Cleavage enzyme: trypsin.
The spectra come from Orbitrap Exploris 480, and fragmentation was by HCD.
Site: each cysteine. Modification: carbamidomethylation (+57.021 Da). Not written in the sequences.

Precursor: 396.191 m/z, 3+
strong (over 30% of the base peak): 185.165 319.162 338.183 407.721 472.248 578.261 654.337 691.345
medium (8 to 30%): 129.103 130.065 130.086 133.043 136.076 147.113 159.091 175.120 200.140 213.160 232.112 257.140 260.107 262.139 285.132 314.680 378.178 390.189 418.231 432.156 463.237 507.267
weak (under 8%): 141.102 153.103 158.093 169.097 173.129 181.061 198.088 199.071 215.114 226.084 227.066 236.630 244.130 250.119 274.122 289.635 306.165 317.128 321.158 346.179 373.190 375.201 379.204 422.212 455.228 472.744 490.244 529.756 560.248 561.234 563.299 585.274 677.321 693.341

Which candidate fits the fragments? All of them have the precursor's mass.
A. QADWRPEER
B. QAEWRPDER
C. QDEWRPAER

Answer C: QDEWRPAER. Matched b and y ions per candidate: 2 for A, 2 for B and 7 for C.

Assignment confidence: almost certain, 99%
Ions assigned: 175.120 is y1, 375.201 is y3, 472.248 is y4, 236.630 is y4++, 314.680 is y5++, 407.721 is y6++, 529.756 is y8++, 158.093 is y1-NH3, 455.228 is y4-NH3, 306.165 is y5-NH3++, 463.237 is y7-H2O++, 226.084 is b2-H2O, 227.066 is b2-NH3, 390.189 is prec-H2O+++, 159.091 is immonium W